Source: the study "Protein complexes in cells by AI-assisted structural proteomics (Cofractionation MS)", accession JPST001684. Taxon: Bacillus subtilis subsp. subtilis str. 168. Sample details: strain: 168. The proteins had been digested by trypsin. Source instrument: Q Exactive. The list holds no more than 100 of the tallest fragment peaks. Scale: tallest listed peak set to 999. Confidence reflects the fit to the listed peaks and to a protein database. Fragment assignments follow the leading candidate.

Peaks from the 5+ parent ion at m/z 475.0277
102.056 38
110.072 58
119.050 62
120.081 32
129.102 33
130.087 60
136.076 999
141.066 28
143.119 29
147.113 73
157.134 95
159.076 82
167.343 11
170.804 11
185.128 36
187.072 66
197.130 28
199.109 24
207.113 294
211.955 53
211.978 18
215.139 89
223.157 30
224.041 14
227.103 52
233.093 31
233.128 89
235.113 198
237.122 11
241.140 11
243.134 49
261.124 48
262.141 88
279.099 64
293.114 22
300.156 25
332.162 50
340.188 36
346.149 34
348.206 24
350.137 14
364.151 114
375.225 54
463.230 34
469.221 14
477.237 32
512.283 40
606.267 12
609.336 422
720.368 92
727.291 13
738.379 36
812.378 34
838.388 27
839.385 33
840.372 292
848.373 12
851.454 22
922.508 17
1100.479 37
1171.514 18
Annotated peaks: 147.113 y1 +K | 262.141 y2 +D | 375.225 y3 +I | 512.283 y4 +H | 609.336 y5 +P | 738.379 y6 +E | 851.454 y7 +L | 922.508 y8 +A | 364.151 b3 +AYE | 477.237 b4 +L | 727.291 b6 +PE[Cation:Al] | 840.372 b7 +L | 1100.479 b9 +PY | 1171.514 b10 +A | 129.102 y1-H2O | 130.087 y1-NH3 | 720.368 y6-H2O | 207.113 a2 | 812.378 a7 | 157.134 internal-AL-CO | 159.076 internal-DA-CO | 185.128 internal-AL | 187.072 internal-DA | 199.109 internal-EP-CO | 215.139 internal-EL-CO | 227.103 internal-EP | 233.128 internal-PY-CO | 243.134 internal-EL | 261.124 internal-PY | 279.099 internal-YD | 293.114 internal-YE | 300.156 internal-DAL | 332.162 internal-PYA | 340.188 internal-ELP | 348.206 internal-PHI | 350.137 internal-AYD | 463.230 internal-PHID | 102.056 imm. E | 110.072 imm. H | 136.076 imm. Y
Peptide matches: {"AYELPELPYAYDALEPHIDK with an aluminium ion in place of three protons (+23.958 Da); the site is not settled": 0.90}
Protein match: Superoxide dismutase [Mn] (sodA, P54375) | Organism: Bacillus subtilis